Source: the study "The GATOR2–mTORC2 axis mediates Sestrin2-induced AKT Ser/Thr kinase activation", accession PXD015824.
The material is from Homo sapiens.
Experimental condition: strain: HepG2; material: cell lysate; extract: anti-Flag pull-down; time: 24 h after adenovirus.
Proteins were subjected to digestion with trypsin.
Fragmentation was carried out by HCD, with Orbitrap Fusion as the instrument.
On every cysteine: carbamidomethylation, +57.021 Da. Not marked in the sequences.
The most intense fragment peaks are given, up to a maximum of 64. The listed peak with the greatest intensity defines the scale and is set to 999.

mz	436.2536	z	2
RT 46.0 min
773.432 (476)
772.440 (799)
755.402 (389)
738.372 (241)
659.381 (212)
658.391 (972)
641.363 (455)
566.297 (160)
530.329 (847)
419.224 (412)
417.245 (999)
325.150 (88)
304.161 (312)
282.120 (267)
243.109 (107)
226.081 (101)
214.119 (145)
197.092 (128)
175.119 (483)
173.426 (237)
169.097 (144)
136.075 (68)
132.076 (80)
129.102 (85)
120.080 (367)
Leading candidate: VNQLLER
Confidence: confident, 99%
Modified residues: none
Monoisotopic mass: 870.4923 Da
Matched intensity: 67%
Backbone bonds with an ion: 6 of 6
Precursor neutral mass: 870.493 Da
Termini: one end was not made by the enzyme
What each peak is: 175.12 y1 | 304.16 y2 | 417.25 y3 | 530.33 y4 | 658.39 y5 | 772.44 y6 | 214.12 b2 | 641.36 y5-NH3 | 755.40 y6-NH3 | 197.09 b2-NH3 | 325.15 b3-NH3 | 243.11 internal-NQ